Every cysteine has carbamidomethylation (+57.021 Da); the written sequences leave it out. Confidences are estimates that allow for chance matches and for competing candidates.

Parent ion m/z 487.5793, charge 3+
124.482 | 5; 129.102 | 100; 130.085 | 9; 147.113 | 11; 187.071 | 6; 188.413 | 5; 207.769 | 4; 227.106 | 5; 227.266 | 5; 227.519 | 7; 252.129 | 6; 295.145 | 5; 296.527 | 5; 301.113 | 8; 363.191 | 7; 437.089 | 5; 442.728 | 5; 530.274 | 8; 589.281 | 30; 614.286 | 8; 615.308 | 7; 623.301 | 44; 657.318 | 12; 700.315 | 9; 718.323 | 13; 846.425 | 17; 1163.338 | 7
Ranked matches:
1) SKGENVKEPESEK (99%)
PTMs: none | Elemental formula: C60H101N17O25 | Theoretical neutral mass: 1459.7155 Da | Precursor mass error: +0.4 ppm | Backbone bonds with an ion: 7 of 12 | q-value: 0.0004 | Protein: Mitochondrial escape protein 2 (YME2, P32843) | Organism: Saccharomyces cerevisiae | Order taken from the database: S1-K2, G3-E4, N5-V6, P9-E10, S11-E12
Ion assignments:
- 129.102: y1-H2O
- 130.085: y1-NH3
- 147.113: y1
- 187.071: int GE
- 295.145: y5(2+)
- 301.113: int GEN
- 363.191: y3
- 530.274: y9(2+)
- 589.281: y5
- 614.286: y11-H2O(2+)
- 615.308: b6
- 623.301: y11(2+)
- 700.315: y6-H2O
- 718.323: y6
- 846.425: y7

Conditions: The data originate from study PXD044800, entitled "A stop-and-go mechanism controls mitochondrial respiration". Species of origin: Saccharomyces cerevisiae. The sample: material: mitochondria. The digestion used trypsin. Run on Orbitrap Exploris 480.